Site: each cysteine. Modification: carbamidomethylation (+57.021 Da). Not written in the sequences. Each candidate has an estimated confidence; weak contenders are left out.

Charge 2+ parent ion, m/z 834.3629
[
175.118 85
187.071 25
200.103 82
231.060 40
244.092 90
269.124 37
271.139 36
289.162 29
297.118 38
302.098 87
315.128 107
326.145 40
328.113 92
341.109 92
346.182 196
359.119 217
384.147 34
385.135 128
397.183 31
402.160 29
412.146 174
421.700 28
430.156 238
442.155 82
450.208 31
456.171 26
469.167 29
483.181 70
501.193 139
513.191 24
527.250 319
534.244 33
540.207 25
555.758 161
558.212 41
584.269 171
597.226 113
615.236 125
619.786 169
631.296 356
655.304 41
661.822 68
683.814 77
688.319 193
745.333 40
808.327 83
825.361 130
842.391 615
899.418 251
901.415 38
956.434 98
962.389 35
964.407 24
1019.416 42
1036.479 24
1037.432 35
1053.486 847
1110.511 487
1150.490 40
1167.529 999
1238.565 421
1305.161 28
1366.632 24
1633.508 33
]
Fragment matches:
- y(1) +R, 175.12
- y(2) +N, 289.16
- y(3) +G, 346.18
- y(5) +GM, 534.24
- y(6) +P, 631.30
- y(7) +G, 688.32
- y(8) +G, 745.33
- y(9) +P, 842.39
- y(10) +G, 899.42
- y(10)++, 450.21
- y(11) +G, 956.43
- y(12) +P, 1053.49
- y(12)++, 527.25
- y(13) +G, 1110.51
- y(13)++, 555.76
- y(14) +G, 1167.53
- y(14)++, 584.27
- y(15) +A, 1238.57
- y(15)++, 619.79
- y(16)++ +A, 655.30
- y(17) +G, 1366.63
- y(17)++, 683.81
- b(2) +DD, 231.06
- b(3) +A, 302.10
- b(4) +G, 359.12
- b(5) +A, 430.16
- b(6) +A, 501.19
- b(7) +G, 558.21
- b(8) +G, 615.24
- b(14), 1037.43
- b(4)-H2O, 341.11
- b(5)-H2O, 412.15
- b(6)-H2O, 483.18
- b(7)-H2O, 540.21
- b(8)-H2O, 597.23
- b(11)-H2O, 808.33
- b(13)-H2O, 962.39
- b(14)-H2O, 1019.42
- a(5), 402.16
- parent-H2O++, 825.36
- int DA, 187.07
- int AGA, 200.10
- int DAG, 244.09
- int GGPG, 269.12
- int AGAA, 271.14
- int DAGA, 315.13
Sequences that fit: {"DDAGAAGGPGGPGGPGMGNR": "near certain"}
Mods: none
Mass error: -0.3 ppm
Intensity explained: 91%
Cleavages seen: 17 of 19
Protein match: Small ribosomal subunit protein uS5 (RPS2, P15880)
Location: 3-22
Organism: Homo sapiens

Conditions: The sample was taken from Homo sapiens. Spectra were acquired by HCD fragmentation.